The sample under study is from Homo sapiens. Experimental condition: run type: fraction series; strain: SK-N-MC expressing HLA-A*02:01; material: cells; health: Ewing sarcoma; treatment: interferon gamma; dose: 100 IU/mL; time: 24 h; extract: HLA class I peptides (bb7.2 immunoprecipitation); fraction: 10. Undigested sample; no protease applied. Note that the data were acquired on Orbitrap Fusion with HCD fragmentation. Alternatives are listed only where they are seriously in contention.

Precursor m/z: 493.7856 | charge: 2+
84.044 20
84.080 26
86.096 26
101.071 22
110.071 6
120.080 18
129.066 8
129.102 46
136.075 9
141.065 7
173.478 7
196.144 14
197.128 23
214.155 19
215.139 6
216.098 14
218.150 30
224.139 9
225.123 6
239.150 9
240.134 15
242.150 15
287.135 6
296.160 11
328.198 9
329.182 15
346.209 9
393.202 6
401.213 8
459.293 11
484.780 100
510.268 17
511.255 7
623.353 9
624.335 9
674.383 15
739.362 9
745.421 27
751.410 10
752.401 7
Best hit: QLASQIQKA (prob. 0.99)
Mods: none
Formula: C42H75N13O14
Precursor mass error: +1.0 ppm
Intensity explained: 70%
Bond coverage: 5 of 8
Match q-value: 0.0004
Protein: Homeobox protein cut-like 1 (CUX1, P39880)
Location: 265-273
Protein's organism: Homo sapiens
Observed mass: 985.557 Da
Ions assigned:
84.044 20 immonium Q-17
84.080 26 immonium K-17
86.096 26 immonium L/I
101.071 22 a1
110.071 6 unknown
120.080 18 unknown
129.066 8 unknown
129.102 46 unknown
136.075 9 unknown
141.065 7 unknown
173.478 7 unknown
196.144 14 unknown
197.128 23 unknown
214.155 19 a2
215.139 6 unknown
216.098 14 int. SQ
218.150 30 y2
224.139 9 b2-18
225.123 6 b2-17
239.150 9 unknown
240.134 15 unknown
242.150 15 b2
287.135 6 int. ASQ
296.160 11 b3-17
328.198 9 y3-18
329.182 15 y3-17
346.209 9 y3
393.202 6 unknown
401.213 8 unknown
459.293 11 y4
484.780 100 parent-18^2
510.268 17 b5-18
511.255 7 b5-17
623.353 9 b6-18
624.335 9 b6-17
674.383 15 y6
739.362 9 unknown
745.421 27 y7
751.410 10 b7-18
752.401 7 b7-17